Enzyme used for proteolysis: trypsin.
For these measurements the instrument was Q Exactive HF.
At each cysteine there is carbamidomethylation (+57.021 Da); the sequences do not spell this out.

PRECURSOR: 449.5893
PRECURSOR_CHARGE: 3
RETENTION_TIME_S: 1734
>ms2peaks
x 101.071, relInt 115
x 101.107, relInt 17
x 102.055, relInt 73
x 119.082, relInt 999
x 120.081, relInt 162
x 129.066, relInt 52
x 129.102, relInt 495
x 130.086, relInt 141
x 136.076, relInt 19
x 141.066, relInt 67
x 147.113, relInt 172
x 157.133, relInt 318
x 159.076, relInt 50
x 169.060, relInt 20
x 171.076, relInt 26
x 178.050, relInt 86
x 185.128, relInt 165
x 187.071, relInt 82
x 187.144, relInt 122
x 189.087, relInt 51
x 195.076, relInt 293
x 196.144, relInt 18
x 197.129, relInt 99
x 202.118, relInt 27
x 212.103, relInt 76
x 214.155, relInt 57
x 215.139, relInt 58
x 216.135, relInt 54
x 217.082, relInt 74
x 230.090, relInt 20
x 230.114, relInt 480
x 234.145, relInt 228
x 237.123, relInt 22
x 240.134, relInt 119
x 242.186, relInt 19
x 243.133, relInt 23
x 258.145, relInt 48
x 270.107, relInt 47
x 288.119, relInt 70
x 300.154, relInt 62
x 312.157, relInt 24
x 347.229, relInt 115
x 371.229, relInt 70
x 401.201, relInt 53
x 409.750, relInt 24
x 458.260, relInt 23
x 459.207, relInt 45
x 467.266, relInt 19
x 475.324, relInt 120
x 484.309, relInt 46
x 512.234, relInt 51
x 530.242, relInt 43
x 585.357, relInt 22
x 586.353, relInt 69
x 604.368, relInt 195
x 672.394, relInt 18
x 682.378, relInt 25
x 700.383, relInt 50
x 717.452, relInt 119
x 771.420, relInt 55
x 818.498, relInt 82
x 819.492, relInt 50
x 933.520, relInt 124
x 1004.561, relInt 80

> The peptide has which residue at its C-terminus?
Lysine [K].

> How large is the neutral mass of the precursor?
1345.746 Da, found by subtracting 1.00728 from the m/z and multiplying the difference by 3.

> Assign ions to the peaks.
147.113 is y1; 234.145 is y2; 347.229 is y3; 475.324 is y4; 604.368 is y5; 717.452 is y6; 818.498 is y7; 409.750 is y7^2; 933.520 is y8; 467.266 is y8^2; 1004.561 is y9; 230.114 is b2; 129.102 is y1-H2O; 130.086 is y1-NH3; 216.135 is y2-H2O; 586.353 is y5-H2O; 458.260 is y8-H2O^2; 212.103 is b2-H2O; 512.234 is b5-NH3; 202.118 is a2; 270.107 is int(ADT-H2O); 288.119 is int(ADT); 300.154 is int(LAD); 371.229 is int(LEK); 401.201 is int(LADT); 459.207 is int(DTLE); 484.309 is int(LEKI); 101.071 is immonium Q; 101.107 is immonium K; 102.055 is immonium E

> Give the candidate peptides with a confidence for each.
TQLADTLEKISK
ID confidence: high, 99%
Next best: -

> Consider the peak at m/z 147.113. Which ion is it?
The signal at m/z 147.113 is annotated y1: the last residue (K), charge 1+.